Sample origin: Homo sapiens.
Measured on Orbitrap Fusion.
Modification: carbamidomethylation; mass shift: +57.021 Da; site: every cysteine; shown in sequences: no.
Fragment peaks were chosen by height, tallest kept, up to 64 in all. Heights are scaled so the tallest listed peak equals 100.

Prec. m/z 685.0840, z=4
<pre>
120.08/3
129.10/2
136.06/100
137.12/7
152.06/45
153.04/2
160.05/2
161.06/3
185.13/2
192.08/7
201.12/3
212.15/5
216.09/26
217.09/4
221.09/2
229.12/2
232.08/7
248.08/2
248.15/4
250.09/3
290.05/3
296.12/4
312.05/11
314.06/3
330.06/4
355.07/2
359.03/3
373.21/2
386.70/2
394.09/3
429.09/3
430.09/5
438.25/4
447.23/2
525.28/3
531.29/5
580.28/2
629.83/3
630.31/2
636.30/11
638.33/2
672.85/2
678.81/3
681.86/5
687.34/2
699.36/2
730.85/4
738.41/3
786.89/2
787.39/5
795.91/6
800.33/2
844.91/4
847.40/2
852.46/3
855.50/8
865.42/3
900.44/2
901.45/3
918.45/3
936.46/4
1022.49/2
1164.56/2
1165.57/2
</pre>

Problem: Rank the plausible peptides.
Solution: EK(+8)GPTTGEGALDLSDVHS(ph)PPK(+8)SPEGK(+8)
ID confidence: 98%

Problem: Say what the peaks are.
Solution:
y1-H2O: 137.12
y2: 212.15
b2-H2O: 248.15
y4: 438.25
y5: 525.28
y10++: 580.28
y12-NH3++: 678.81
y13-H3PO4++: 681.86
y12++: 687.34
y13++: 730.85
y14-H3PO4++: 738.41
y14++: 787.39
y15-H3PO4++: 795.91
y15++: 844.91
y16-H3PO4++: 852.46
y8: 855.50
b9: 865.42
y16++: 901.45
b10-H2O: 918.45
b10: 936.46

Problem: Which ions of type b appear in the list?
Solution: b9 and b10.